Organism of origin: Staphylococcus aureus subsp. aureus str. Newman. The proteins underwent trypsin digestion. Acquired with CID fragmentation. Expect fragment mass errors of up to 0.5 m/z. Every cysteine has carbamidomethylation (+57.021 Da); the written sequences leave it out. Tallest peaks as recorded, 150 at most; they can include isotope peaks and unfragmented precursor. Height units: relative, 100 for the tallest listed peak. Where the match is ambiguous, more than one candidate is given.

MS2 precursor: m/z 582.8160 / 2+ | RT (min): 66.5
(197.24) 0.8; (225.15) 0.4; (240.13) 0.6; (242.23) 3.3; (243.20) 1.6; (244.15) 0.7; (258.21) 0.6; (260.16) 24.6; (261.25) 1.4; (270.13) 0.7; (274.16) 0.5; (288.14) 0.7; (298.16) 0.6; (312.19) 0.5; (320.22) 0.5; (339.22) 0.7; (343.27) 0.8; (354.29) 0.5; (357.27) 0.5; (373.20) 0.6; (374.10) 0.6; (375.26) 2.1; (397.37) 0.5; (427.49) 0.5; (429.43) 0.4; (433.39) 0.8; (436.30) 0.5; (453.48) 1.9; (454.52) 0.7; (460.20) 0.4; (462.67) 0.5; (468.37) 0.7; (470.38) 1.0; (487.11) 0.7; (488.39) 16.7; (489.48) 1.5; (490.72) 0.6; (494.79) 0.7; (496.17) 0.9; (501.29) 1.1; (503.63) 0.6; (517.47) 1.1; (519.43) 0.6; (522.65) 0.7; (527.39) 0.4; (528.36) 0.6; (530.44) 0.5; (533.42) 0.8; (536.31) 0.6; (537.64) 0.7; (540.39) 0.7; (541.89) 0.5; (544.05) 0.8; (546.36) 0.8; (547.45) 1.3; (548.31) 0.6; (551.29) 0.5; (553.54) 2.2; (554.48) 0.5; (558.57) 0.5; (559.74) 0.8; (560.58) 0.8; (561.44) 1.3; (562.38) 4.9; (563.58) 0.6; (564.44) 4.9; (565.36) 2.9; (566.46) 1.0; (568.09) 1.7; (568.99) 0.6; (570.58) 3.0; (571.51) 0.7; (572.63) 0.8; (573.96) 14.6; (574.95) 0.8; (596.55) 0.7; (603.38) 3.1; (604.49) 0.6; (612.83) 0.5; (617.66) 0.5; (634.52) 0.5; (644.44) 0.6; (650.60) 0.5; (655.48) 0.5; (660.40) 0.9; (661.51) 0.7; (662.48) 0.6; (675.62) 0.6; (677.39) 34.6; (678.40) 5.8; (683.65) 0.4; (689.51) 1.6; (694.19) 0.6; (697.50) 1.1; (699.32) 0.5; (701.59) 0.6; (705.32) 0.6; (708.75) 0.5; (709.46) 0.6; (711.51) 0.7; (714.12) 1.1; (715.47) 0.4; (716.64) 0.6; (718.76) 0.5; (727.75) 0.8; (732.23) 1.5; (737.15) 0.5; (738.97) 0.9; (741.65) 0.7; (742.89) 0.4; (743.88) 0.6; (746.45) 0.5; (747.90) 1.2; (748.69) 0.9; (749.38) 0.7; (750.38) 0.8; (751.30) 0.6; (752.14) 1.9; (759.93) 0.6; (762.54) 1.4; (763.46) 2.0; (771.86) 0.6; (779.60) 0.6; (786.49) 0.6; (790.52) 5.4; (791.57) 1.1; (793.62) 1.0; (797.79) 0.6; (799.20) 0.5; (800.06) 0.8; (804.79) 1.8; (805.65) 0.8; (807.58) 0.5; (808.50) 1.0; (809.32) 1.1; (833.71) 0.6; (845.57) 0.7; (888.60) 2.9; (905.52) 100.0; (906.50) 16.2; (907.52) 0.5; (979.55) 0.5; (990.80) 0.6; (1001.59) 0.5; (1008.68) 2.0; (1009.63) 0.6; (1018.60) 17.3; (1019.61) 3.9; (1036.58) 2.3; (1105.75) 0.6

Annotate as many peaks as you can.
y2-18 at 242.23 | y2 at 260.16 | y3 at 375.26 | y4 at 488.39 | y4 isotope at 489.48 | b4 at 562.38 | b4 isotope at 563.58 | p-18^2 at 573.96 | y5 at 603.38 | y5 isotope at 604.49 | b5 at 677.39 | b5 isotope at 678.40 | b6 at 790.52 | b6 isotope at 791.57 | b7-17 at 888.60 | b7 at 905.52 | b7 isotope at 906.50 | y8 at 1008.68 | y8 isotope at 1009.63 | b8 at 1018.60 | b8 isotope at 1019.61

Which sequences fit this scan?
RYLEDIDLK
Assignment confidence: 99%
Other contenders: none found